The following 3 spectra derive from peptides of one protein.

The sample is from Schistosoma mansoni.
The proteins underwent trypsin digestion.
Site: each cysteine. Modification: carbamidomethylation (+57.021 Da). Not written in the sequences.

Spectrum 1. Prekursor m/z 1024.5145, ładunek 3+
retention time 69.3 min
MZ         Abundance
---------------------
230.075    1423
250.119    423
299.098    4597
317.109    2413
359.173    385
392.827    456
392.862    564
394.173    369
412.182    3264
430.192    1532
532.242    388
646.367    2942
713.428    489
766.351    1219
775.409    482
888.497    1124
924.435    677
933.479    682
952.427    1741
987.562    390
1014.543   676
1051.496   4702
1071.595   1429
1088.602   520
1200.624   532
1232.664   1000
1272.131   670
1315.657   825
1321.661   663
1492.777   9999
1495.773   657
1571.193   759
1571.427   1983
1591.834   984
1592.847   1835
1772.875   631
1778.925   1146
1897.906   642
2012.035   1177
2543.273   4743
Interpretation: DNSLVPPYSSPHWVPYGSTVIEPQFVR
Chance of being right: 0.99
Close rivals: none
Labelled peaks: {"230.075": "b2", "299.098": "b3-H2O", "317.109": "b3", "412.182": "b4-H2O", "430.192": "b4", "532.242": "internal PPYSS", "646.367": "y5", "775.409": "y6", "888.497": "y7", "987.562": "y8", "1071.595": "y9-NH3", "1088.602": "y9", "1232.664": "y11", "1272.131": "y22++", "1321.661": "y23++", "1492.777": "y13", "1591.834": "y14", "1592.847": "y14 M+1", "2012.035": "y17", "2543.273": "y22"}

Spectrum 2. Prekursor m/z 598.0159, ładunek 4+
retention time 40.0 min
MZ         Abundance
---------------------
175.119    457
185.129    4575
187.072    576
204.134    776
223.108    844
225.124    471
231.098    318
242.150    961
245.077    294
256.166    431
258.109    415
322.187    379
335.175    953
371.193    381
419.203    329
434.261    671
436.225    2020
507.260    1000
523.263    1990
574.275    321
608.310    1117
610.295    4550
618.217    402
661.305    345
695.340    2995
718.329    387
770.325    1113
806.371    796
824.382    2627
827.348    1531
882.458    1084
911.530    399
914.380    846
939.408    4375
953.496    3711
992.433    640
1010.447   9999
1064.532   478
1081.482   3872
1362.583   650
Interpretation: SYDHDKDGTLTELSGCSSNFR
Chance of being right: 0.99
Close rivals: none
Labelled peaks: {"175.119": "y1", "223.108": "a2", "231.098": "internal TE", "322.187": "y2", "419.203": "y3-NH3", "523.263": "y4", "610.295": "y5", "618.217": "b5", "770.325": "y6", "827.348": "y7", "914.380": "y8", "1010.447": "y9-NH3", "1362.583": "b12"}

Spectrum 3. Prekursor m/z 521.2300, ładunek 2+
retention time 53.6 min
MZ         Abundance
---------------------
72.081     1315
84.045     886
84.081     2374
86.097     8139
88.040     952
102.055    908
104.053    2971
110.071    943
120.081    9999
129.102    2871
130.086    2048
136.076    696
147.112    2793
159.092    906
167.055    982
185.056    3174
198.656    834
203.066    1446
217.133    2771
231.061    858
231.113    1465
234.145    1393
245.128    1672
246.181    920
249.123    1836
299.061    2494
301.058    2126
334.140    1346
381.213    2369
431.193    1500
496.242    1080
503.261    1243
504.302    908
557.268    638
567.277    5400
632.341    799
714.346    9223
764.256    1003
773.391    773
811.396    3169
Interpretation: DDPFADFSK
Chance of being right: 0.99
Close rivals: none
Labelled peaks: {"84.081": "K-NH3 immonium", "88.040": "a1", "120.081": "F immonium", "129.102": "y1-H2O", "130.086": "y1-NH3", "147.112": "y1", "203.066": "a2", "217.133": "internal PF-CO", "231.061": "b2", "234.145": "y2", "245.128": "internal PF", "334.140": "internal FAD", "381.213": "y3", "431.193": "internal DPFA", "496.242": "y4", "567.277": "y5", "714.346": "y6", "811.396": "y7"}

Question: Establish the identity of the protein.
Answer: Vesicular integral-membrane protein vip36 (Mannose-binding lectin 2)-related (G4M103).

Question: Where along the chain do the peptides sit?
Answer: DNSLVPPYSSPHWVPYGSTVIEPQFVR (22-48), SYDHDKDGTLTELSGCSSNFR (145-165), DDPFADFSK (239-247).

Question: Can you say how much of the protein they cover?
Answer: The sequence coverage is 57 of 308 residues, equal to 19%.